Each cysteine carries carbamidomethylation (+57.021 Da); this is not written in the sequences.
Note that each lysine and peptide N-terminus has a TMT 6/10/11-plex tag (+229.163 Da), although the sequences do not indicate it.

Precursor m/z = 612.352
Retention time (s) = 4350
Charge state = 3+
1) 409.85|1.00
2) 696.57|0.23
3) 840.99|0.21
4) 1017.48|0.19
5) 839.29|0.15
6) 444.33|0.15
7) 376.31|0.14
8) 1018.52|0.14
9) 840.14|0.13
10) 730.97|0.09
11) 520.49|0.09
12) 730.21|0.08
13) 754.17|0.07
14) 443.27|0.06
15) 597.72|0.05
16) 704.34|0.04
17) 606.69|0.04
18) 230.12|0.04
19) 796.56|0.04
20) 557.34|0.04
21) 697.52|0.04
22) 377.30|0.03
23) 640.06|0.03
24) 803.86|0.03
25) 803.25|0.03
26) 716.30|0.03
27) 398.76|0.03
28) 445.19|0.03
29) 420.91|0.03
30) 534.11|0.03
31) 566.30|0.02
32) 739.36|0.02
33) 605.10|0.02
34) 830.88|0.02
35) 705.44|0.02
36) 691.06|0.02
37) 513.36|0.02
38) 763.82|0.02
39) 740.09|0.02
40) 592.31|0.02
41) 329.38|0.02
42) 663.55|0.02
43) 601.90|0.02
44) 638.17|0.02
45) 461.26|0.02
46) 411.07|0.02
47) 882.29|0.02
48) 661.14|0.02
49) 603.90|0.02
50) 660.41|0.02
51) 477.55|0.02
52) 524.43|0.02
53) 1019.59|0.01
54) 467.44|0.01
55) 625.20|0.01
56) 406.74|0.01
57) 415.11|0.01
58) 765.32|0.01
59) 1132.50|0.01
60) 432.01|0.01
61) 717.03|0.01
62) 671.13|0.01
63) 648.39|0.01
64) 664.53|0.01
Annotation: 696.57 [y10^2+], 444.33 [b2], 376.31 [y1], 520.49 [b7^2+], 730.21 [b11^2+], 754.17 [y11^2+], 704.34 [b4], 796.56 [y5], 557.34 [b3], 377.30 [y1 13C], 640.06 [y9^2+], 398.76 [y5^2+], 445.19 [b2 13C], 566.30 [y8^2+], 705.44 [b4 13C]
Sequences that fit: {"VDLFPTDIGLHK + a sodium ion in place of a proton (+21.982 Da) (site open)": "90%"}
From protein: Protein-glutamine gamma-glutamyltransferase 2 (Tgm2, P21981) | Species: Mus musculus

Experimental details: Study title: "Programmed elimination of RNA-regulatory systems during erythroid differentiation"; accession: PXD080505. The study's record names Homo sapiens and Mus musculus. Proteolysis was carried out with trypsin. The peptide ions were fragmented by CID. Expect fragment mass errors of up to 0.5 m/z.